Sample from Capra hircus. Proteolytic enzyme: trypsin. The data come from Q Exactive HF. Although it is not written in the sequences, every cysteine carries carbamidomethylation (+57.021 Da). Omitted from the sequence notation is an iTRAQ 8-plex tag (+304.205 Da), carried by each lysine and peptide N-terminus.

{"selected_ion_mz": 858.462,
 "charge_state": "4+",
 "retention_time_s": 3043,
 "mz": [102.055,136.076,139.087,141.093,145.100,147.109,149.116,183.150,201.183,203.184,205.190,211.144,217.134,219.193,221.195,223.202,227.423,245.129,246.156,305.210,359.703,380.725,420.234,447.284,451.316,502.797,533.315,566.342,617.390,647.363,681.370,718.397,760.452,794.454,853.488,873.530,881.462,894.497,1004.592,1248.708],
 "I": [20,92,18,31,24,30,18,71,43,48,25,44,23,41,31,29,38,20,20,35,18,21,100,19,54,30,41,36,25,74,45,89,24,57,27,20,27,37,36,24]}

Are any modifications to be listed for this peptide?
No, none.

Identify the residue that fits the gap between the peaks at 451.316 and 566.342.
Observed difference: 115.026. Matching residue: aspartate (D). Residue mass: 115.027.

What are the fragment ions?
{"451.32": "y(1) +K", "566.34": "y(2) +D", "681.37": "y(3) +D", "794.45": "y(4) +I", "1004.59": "y(6) +PI", "502.80": "y(6)^2", "1248.71": "y(8) +PF", "420.23": "b(1) +D", "533.32": "b(2) +I", "647.36": "b(3) +N", "718.40": "b(4) +A", "881.46": "b(5) +Y", "183.15": "int(LP-CO)", "211.14": "int(LP)", "217.13": "int(PF-CO)", "245.13": "int(PF)", "873.53": "int(PTEKL)", "102.06": "imm. E", "136.08": "imm. Y", "305.21": "intact tag"}

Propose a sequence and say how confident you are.
#1 DINAYNGEEPTEKLPFPIIDDK [99%]

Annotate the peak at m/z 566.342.
The peak at m/z 566.342 is the ion y(2), which here means the last 2 residues (DK), charge 1+.